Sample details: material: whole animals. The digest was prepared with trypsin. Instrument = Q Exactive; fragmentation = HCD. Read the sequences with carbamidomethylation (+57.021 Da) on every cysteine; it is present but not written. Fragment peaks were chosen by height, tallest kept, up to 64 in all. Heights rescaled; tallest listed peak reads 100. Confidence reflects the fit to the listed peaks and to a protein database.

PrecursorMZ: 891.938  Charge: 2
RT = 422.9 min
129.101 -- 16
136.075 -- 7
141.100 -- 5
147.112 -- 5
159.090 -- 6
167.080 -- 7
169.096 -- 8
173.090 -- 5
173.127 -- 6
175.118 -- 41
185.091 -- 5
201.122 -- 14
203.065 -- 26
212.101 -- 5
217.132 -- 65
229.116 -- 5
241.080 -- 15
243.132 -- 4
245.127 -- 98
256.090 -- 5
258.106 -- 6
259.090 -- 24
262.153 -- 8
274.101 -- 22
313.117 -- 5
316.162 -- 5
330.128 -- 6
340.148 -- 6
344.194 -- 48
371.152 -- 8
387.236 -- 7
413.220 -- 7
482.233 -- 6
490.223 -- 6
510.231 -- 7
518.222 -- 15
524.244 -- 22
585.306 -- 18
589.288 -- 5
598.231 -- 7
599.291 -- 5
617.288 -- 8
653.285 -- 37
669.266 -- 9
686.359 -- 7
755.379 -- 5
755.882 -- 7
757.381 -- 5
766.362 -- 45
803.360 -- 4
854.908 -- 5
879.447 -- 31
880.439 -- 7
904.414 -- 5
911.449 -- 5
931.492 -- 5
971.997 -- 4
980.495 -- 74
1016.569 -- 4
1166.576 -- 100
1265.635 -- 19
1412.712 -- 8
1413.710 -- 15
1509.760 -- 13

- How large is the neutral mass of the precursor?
  1781.861 Da, calculated as (m/z − 1.00728) × 2.

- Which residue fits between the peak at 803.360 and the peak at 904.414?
  The distance between the peaks is 101.054, which fits the residue mass of threonine (T), 101.048.

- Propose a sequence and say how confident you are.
  SDAPFVWTLIESFDR - firm

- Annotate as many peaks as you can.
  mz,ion
141.100,int(AP-CO)
159.090,imm W
169.096,int(AP)
175.118,y1+
203.065,b2+
217.132,int(PF-CO)
243.132,int(IE)
245.127,int(PF)
256.090,b3-H2O+
274.101,b3+
316.162,int(APF)
344.194,int(PFV)
371.152,b4+
482.233,y8-NH3++
490.223,a5+
518.222,b5+
524.244,y4+
617.288,b6+
653.285,y5+
755.379,y12++
755.882,y12++ M+1
766.362,y6+
803.360,b7+
879.447,y7+
904.414,b8+
980.495,y8+
1166.576,y9+
1265.635,y10+
1412.712,y11+
1509.760,y12+